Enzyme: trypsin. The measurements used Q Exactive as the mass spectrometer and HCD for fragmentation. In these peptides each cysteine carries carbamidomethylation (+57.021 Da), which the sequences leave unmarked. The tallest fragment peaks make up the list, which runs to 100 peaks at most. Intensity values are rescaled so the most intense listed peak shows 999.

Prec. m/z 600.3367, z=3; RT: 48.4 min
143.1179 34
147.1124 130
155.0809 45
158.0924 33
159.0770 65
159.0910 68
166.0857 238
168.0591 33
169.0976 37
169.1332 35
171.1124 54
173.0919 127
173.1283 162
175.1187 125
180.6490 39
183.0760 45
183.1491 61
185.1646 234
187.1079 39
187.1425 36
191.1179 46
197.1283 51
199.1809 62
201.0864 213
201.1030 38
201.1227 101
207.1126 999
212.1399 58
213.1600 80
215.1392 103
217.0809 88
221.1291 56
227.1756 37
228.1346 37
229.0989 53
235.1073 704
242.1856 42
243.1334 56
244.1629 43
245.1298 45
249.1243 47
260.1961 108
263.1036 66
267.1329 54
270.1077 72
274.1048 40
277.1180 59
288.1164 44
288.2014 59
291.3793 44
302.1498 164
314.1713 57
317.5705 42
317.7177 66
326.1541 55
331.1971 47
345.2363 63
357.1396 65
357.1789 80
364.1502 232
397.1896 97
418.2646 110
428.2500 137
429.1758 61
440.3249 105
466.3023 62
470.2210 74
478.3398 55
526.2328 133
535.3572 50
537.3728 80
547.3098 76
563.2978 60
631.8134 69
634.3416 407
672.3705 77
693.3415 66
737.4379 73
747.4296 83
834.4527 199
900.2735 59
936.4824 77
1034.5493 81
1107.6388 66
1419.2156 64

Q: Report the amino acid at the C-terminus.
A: K, lysine.

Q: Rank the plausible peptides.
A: VIKVPPMAESISEGTLK
Probability: 0.99

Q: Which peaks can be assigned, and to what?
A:
y(6)	634.3416
a(2)	185.1646
y(8)	834.4527
int. PPMAE	526.2328
y(1)	147.1124
y(4)	418.2646
y(2)	260.1961
b(4)	440.3249
y(4)-NH3²⁺	201.1227
int. PPMA	397.1896
y(7)	747.4296
y(10)	1034.5493
b(5)	537.3728
b(2)	213.1600
y(5)	547.3098
int. AES-H2O	270.1077
y(12)²⁺	631.8134
b(6)²⁺	317.7177
int. PPM	326.1541
int. AES	288.1164
y(2)-H2O	242.1856
int. SEG	274.1048

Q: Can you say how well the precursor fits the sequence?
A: The calculated m/z equals 600.3376; accordingly, the error equals -1.5 ppm.